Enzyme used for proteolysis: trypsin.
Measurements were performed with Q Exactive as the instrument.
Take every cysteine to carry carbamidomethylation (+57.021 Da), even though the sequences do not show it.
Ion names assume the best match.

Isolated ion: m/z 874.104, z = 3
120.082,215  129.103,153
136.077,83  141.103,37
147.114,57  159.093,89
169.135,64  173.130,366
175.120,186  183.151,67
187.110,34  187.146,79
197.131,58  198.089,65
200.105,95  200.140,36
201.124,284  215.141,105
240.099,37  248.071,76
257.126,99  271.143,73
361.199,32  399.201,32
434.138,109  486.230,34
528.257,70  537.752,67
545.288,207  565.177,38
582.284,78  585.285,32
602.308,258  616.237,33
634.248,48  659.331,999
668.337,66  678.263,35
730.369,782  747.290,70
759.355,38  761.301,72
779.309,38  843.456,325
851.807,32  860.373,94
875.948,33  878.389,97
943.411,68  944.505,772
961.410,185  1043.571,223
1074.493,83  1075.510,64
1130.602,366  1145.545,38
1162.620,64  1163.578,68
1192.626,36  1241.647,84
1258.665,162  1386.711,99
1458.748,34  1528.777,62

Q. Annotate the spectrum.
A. 659.331 y6, 730.369 y7, 944.505 y9, 1130.602 y11, 173.130 a2, 843.456 y8, 201.124 b2, 602.308 y5, 1043.571 y10, 545.288 y4, 175.120 y1, 961.410 b9-H2O, 1258.665 y12, 434.138 int. SCAD, 215.141 int. LT, 257.126 int. QQ, 1386.711 y13, 878.389 b8, 200.105 int. AQ, 860.373 b8-H2O, 159.093 imm. W, 1241.647 y12-NH3, 1074.493 b10-H2O, 187.146 int. LT-CO, 248.071 int. SC, 271.143 int. AAQ, 528.257 y4-NH3, 747.290 b7-H2O, 1528.777 y15, 197.131 int. LT-H2O, 634.248 b6, 1145.545 b11-H2O, 187.110 int. VS, 616.237 b6-H2O, 399.201 int. AAQQ, 585.285 y5-NH3, 361.199 y2

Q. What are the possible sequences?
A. TVSCADMLTIAAQQSVTLAGGPSWR
How sure: 99%

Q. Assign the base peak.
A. m/z 659.331 is due to y6, that is, the last 6 residues (GGPSWR), charge 1+.

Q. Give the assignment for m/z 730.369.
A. m/z 730.369 is identified as y7, representing the last 7 residues (AGGPSWR), charge 1+.